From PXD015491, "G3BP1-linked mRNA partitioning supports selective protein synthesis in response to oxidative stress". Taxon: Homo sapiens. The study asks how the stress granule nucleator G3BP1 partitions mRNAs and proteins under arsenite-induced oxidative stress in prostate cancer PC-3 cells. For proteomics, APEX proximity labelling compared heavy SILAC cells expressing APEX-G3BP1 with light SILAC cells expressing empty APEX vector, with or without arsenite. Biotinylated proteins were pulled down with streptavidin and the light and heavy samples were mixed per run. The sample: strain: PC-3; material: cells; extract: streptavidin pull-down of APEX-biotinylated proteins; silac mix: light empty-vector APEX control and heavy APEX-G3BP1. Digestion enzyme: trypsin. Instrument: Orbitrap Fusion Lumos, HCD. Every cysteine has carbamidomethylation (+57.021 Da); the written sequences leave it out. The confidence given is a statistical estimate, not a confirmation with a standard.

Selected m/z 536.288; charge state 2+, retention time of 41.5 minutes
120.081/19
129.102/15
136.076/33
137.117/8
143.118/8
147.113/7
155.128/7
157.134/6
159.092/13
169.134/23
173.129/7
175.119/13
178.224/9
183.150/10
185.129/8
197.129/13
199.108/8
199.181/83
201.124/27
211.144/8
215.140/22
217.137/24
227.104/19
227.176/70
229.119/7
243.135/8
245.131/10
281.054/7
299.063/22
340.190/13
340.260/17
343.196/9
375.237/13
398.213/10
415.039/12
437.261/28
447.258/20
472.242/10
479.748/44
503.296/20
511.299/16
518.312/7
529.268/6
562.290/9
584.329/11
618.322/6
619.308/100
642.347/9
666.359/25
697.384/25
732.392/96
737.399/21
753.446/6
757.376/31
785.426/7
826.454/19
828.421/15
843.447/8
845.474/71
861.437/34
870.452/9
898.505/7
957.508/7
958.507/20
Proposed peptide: LPELFETGR(+10.01)
Probability: 99%
Explained intensity: 27%
Bonds covered: 7 of 8
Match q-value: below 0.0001
Species: Homo sapiens
Precursor neutral mass: 1070.561 Da
Order taken from the database: T7-G8
Matched peaks:
120.081/19 [F immonium]
129.102/15 [unassigned]
136.076/33 [unassigned]
137.117/8 [unassigned]
143.118/8 [unassigned]
147.113/7 [unassigned]
155.128/7 [unassigned]
157.134/6 [unassigned]
159.092/13 [unassigned]
169.134/23 [unassigned]
173.129/7 [unassigned]
175.119/13 [unassigned]
178.224/9 [unassigned]
183.150/10 [a2]
185.129/8 [y1]
197.129/13 [unassigned]
199.108/8 [unassigned]
199.181/83 [unassigned]
201.124/27 [unassigned]
211.144/8 [b2]
215.140/22 [unassigned]
217.137/24 [unassigned]
227.104/19 [unassigned]
227.176/70 [unassigned]
229.119/7 [unassigned]
243.135/8 [unassigned]
245.131/10 [unassigned]
281.054/7 [unassigned]
299.063/22 [unassigned]
340.190/13 [b3]
340.260/17 [unassigned]
343.196/9 [y3]
375.237/13 [unassigned]
398.213/10 [unassigned]
415.039/12 [unassigned]
437.261/28 [unassigned]
447.258/20 [unassigned]
472.242/10 [y4]
479.748/44 [y8^2+]
503.296/20 [unassigned]
511.299/16 [unassigned]
518.312/7 [unassigned]
529.268/6 [unassigned]
562.290/9 [unassigned]
584.329/11 [unassigned]
618.322/6 [unassigned]
619.308/100 [y5]
642.347/9 [unassigned]
666.359/25 [unassigned]
697.384/25 [unassigned]
732.392/96 [y6]
737.399/21 [unassigned]
753.446/6 [unassigned]
757.376/31 [unassigned]
785.426/7 [unassigned]
826.454/19 [unassigned]
828.421/15 [unassigned]
843.447/8 [unassigned]
845.474/71 [unassigned]
861.437/34 [y7]
870.452/9 [unassigned]
898.505/7 [unassigned]
957.508/7 [unassigned]
958.507/20 [unassigned]